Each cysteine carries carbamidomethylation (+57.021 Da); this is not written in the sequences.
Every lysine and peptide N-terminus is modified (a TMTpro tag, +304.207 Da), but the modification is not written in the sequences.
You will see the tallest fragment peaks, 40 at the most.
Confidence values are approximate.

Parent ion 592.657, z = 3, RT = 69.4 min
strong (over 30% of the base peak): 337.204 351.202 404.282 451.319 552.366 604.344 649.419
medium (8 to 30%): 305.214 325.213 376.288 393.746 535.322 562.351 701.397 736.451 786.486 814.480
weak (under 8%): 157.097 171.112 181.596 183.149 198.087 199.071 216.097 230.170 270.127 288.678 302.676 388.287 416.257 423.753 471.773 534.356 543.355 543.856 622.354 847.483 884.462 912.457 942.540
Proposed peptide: VMS[Phospho]PLQSPTK (very strong)
PTMs: phosphorylation on S3 | Molecular formula: C63[13C]14H133N14[15N]4O24PS | Backbone bonds with an ion: 7 of 9 | From protein: Pleckstrin homology domain-containing family A member 7 (Plekha7, Q3UIL6) | Protein positions: 898-907 | Organism: Mus musculus
Matched peaks: y1 451.319, y2 552.366, y3 649.419, y3^2+ 325.213, y4 736.451, b1 404.282, b2 535.322, b5 912.457, y2-18 534.356, y5-17 847.483, y5-18^2+ 423.753, b3-98 604.344, b4-98 701.397, b5-98 814.480, b6-98 942.540, a1 376.288, a5 884.462, internal QS-18 198.087, internal QS 216.097, cleaved tag 305.214

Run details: Sample source (organism): Mus musculus. Sample conditions: strain: Collaborative Cross strains (mixed in multiplex); material: heart; treatment: fasted 6 hours; extract: Fe-NTA phosphopeptide enrichment; multiplexed samples: male and female mice of 58 Collaborative Cross strains plus pooled reference. Proteolysis: trypsin. Dissociation method: HCD.